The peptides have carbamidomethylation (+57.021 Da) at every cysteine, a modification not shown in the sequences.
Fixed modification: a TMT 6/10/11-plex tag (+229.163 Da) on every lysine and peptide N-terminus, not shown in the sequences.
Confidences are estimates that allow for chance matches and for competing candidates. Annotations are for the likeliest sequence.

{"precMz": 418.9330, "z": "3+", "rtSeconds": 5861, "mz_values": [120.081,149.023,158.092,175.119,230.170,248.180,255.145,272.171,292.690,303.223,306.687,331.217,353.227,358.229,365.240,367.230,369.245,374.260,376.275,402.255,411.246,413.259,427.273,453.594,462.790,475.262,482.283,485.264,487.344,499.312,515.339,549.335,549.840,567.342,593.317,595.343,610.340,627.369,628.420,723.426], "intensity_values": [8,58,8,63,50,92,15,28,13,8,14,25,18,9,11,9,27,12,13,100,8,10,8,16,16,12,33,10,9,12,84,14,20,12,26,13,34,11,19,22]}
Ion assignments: 402.255 = b2 | 515.339 = b3 | 175.119 = y1 | 230.170 = cleaved tag | 610.340 = y5-NH3 | 482.283 = y4-NH3 | 272.171 = y2 | 331.217 = b1 | 723.426 = y6-NH3 | 628.420 = b4 | 462.790 = y8 2+ | 255.145 = y2-NH3 | 374.260 = a2 | 499.312 = y4 | 627.369 = y5 | 413.259 = prec-NH3 3+ | 487.344 = a3 | 303.223 = a1 | 158.092 = y1-NH3 | 427.273 = y7 2+ | 411.246 = y3-NH3
Best candidate: TALLQARPR (very high)
Modifications: only the fixed ones; Calculated mass: 1253.7771 Da; Intensity explained: 59%; Bond coverage: 7 of 8; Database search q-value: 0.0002; Neutral mass: 1253.777 Da

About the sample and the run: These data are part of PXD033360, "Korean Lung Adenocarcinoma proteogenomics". Sample origin: Homo sapiens. Experimental condition: material: lung tissue; clinical group: never-smoker lung adenocarcinoma without EGFR or ALK alteration; extract: tryptic peptides, high-pH reversed-phase fraction, global proteome; fraction: 16. Enzymatic digestion was performed using trypsin. How were the spectra acquired? On Q Exactive, using HCD.